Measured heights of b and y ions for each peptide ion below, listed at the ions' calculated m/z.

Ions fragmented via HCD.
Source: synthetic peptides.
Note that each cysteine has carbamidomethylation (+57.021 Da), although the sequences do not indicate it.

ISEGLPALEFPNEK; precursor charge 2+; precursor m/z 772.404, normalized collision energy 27
1430.716, 20 [y13]
1343.684, 30 [y12]
1214.642, 60 [y11]
1157.620, 20 [y10]
1044.536, 1000 [y9]
947.483, 40 [y8]
876.446, 50 [y7]
763.362, 60 [y6]
634.320, 100 [y5]
579.314, 20 [y10²⁺]
522.772, 160 [y9²⁺]
500.271, 90 [b5]
487.251, 170 [y4]
387.187, 250 [b4]
201.123, 40 [b2]

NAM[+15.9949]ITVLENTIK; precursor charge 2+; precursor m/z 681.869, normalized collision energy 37
1177.650, 30 [y10]
1030.614, 310 [y9]
917.530, 880 [y8]
816.483, 440 [y7]
717.414, 690 [y6]
604.330, 410 [y5]
589.328, 20 [y10²⁺]
547.254, 20 [b5]
475.287, 460 [y4]
446.207, 60 [b4]
361.245, 260 [y3]
333.123, 1000 [b3]
260.197, 230 [y2]
186.087, 390 [b2]
147.113, 350 [y1]

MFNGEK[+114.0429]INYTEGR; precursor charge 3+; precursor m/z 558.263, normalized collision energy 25
1094.559, 60 [y8]
934.445, 170 [b7]
852.421, 400 [y7]
821.361, 520 [b6]
771.371, 570 [y12²⁺]
739.337, 980 [y6]
697.837, 1000 [y11²⁺]
640.815, 470 [y10²⁺]
625.294, 710 [y5]
612.304, 70 [y9²⁺]
606.279, 70 [b9²⁺]
579.223, 310 [b5]
547.783, 150 [y8²⁺]
524.748, 60 [b8²⁺]
462.231, 850 [y4]
411.184, 200 [b6²⁺]
393.159, 120 [b3]
370.172, 40 [y6²⁺]
361.183, 210 [y3]
313.151, 90 [y5²⁺]
279.116, 390 [b2]
232.140, 230 [y2]
175.119, 180 [y1]

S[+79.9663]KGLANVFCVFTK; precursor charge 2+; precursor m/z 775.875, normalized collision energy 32
1255.650, 1000 [y11]
1198.629, 1000 [y10]
1156.522, 20 [b10]
1085.545, 780 [y9]
1057.454, 10 [b9]
1014.508, 540 [y8]
900.465, 280 [y7]
897.423, 10 [b8]
801.396, 710 [y6]
750.355, 30 [b7]
692.376, 130 [y12²⁺]
654.328, 390 [y5]
494.297, 200 [y4]
395.229, 590 [y3]
353.122, 40 [b3]
296.101, 50 [b2]
248.160, 600 [y2]
147.113, 270 [y1]

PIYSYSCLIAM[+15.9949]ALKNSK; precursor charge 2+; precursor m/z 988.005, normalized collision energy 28
1351.707, 500 [y12]
1264.675, 167 [y11]
1097.534, 167 [b9]
991.560, 333 [y9]
984.450, 167 [b8]
882.937, 1000 [y15²⁺]
878.476, 667 [y8]
807.439, 167 [y7]
476.283, 333 [y4]
461.239, 167 [b4]
374.207, 500 [b3]
348.188, 333 [y3]
211.144, 500 [b2]